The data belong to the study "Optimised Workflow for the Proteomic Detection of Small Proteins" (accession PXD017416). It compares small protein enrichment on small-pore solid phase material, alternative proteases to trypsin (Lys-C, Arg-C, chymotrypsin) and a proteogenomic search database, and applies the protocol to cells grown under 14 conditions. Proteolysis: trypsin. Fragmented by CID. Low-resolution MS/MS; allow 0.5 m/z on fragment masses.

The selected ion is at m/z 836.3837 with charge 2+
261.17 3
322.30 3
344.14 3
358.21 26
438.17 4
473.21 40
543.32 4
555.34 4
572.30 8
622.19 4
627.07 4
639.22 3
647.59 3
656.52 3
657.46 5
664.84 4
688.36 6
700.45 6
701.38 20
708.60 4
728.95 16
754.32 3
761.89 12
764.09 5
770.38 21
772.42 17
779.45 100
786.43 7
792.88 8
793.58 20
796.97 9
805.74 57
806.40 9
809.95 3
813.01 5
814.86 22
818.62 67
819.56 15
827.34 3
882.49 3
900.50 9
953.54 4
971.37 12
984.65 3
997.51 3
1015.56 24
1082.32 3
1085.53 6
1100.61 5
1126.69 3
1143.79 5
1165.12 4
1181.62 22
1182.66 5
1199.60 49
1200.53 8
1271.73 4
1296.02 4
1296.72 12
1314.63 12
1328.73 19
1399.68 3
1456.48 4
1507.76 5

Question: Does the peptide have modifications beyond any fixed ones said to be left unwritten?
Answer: Yes. What should be reported: carbamylation on the N-terminus.

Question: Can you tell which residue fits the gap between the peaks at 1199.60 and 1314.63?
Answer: The separation is 115.03, consistent with aspartate (D) at residue mass 115.03.

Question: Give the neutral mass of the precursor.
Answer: Using (m/z − 1.00728) × 2, the mass is 1670.753 Da.

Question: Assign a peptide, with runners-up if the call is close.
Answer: (carb)-ATGAGQQDQAEVDPNK
Estimated probability: 90%

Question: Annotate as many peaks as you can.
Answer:
* 261.17 = y2
* 344.14 = b4
* 358.21 = y3
* 473.21 = y4
* 555.34 = y5-NH3
* 572.30 = y5 or y10++
* 639.22 = b7-H2O
* 657.46 = b7
* 664.84 = y12++
* 700.45 = y13++
* 701.38 = y6
* 728.95 = y14++
* 754.32 = b8-H2O
* 770.38 = y15-H2O++
* 772.42 = y7 or b8
* 779.45 = y15++
* 900.50 = y8
* 953.54 = b10-H2O
* 971.37 = b10
* 997.51 = y9-H2O
* 1015.56 = y9
* 1100.61 = b11
* 1181.62 = b12-H2O
* 1199.60 = b12
* 1200.53 = b12 M+1
* 1271.73 = y11
* 1296.72 = b13-H2O
* 1314.63 = b13
* 1328.73 = y12
* 1399.68 = y13
* 1507.76 = b15-H2O

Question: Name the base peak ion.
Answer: m/z 779.45 is identified as y15++, representing the last 15 residues (TGAGQQDQAEVDPNK), charge 2+.

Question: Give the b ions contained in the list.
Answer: b4, b7, b10, b11, b12 and b13.

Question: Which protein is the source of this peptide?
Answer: Dihydrolipoyllysine-residue acetyltransferase component of pyruvate dehydrogenase complex (pdhC, P21883), residues 123 to 138.

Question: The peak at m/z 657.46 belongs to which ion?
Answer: The peak at m/z 657.46 is assigned to b7, which represents the first 7 residues (ATGAGQQ), charge 1+.